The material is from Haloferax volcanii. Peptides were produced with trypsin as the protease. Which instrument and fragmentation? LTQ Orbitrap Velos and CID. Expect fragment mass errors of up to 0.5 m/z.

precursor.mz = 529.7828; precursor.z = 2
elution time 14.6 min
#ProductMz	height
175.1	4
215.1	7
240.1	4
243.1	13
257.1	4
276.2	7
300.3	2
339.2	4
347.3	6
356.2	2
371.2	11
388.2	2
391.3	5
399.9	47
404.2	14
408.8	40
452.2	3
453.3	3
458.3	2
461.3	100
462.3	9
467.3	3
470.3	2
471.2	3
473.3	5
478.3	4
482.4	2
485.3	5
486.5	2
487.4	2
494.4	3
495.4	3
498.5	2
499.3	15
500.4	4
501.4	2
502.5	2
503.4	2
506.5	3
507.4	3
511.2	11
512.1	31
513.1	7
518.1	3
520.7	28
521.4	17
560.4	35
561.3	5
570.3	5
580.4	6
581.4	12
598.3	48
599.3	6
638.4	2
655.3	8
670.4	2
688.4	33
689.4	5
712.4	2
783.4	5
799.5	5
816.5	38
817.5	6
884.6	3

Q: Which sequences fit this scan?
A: LEQQVGGATR - 0.99

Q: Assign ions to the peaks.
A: y1 = 175.1 | a2 = 215.1 | b2 = 243.1 | y2 = 276.2 | y3 = 347.3 | b3 = 371.2 | y8-H2O^2+ = 399.9 | y4 = 404.2 | y8^2+ = 408.8 | y5 = 461.3 | y5 iso1 = 462.3 | b4-NH3 = 482.4 | b4 = 499.3 | b4 iso1 = 500.4 | precursor-H2O^2+ = 520.7 | y6 = 560.4 | y6 iso1 = 561.3 | a5 = 570.3 | b5-H2O = 580.4 | b5-NH3 = 581.4 | b5 = 598.3 | b5 iso1 = 599.3 | b6-NH3 = 638.4 | b6 = 655.3 | y7-H2O = 670.4 | y7 = 688.4 | y7 iso1 = 689.4 | b7 = 712.4 | b8 = 783.4 | y8-NH3 = 799.5 | y8 = 816.5 | y8 iso1 = 817.5 | b9 = 884.6